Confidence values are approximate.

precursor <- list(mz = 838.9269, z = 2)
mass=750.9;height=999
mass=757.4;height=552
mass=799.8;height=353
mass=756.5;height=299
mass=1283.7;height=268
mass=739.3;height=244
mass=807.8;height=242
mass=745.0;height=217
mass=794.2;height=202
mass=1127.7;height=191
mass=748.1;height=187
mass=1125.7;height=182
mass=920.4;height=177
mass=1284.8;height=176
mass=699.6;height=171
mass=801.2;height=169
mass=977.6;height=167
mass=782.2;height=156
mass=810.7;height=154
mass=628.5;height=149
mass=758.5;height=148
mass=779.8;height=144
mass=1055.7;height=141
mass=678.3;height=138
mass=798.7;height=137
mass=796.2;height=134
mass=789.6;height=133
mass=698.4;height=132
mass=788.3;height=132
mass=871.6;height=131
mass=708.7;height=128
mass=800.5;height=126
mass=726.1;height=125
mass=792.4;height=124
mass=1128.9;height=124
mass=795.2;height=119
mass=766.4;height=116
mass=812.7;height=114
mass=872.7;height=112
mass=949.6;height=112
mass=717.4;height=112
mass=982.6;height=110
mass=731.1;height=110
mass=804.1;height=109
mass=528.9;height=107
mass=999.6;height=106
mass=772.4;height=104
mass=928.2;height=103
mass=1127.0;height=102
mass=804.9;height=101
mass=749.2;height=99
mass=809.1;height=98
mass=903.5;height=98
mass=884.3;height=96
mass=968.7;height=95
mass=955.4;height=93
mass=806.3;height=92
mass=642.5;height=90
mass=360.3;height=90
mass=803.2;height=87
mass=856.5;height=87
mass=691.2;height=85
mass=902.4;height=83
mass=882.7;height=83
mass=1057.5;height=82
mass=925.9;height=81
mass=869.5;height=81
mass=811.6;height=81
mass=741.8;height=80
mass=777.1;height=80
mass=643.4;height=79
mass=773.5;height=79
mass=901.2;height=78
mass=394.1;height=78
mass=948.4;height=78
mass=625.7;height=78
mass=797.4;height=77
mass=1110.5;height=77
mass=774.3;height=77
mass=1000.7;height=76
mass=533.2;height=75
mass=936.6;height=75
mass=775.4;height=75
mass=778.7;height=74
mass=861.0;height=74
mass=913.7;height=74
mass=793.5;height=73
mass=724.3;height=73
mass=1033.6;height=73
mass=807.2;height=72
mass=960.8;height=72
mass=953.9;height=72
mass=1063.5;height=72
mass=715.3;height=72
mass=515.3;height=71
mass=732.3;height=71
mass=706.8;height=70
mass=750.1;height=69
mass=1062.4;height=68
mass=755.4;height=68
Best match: IIC[Carbamidomethyl]KIENQQGVNNF [almost certain]
Modified residues: carbamidomethylation on C3; Precursor error: +2.4 ppm; Intensity explained: 19%; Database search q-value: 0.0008; Organism: Schizosaccharomyces pombe; Neutral mass: 1675.839 Da
Peak annotations: {"y3": 394.1, "b4": 515.3, "y5-NH3": 533.2, "b5": 628.5, "y6": 678.3, "b6-H2O": 739.3, "b6": 757.4, "b6 isotope": 758.5, "y7": 806.3, "y8": 920.4, "b8": 999.6, "b8 isotope": 1000.7, "b9-NH3": 1110.5, "b11": 1283.7, "b11 isotope": 1284.8}

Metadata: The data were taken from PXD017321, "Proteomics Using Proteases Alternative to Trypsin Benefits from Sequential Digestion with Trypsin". Material from Schizosaccharomyces pombe OY26 was analysed. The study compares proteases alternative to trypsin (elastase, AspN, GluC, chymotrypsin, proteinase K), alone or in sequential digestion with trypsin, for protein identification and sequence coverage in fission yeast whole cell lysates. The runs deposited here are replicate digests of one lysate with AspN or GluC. The proteins underwent Asp-N digestion. Recorded with CID fragmentation (instrument: LTQ Orbitrap Elite). The fragment scans are low resolution (about ±0.5 m/z).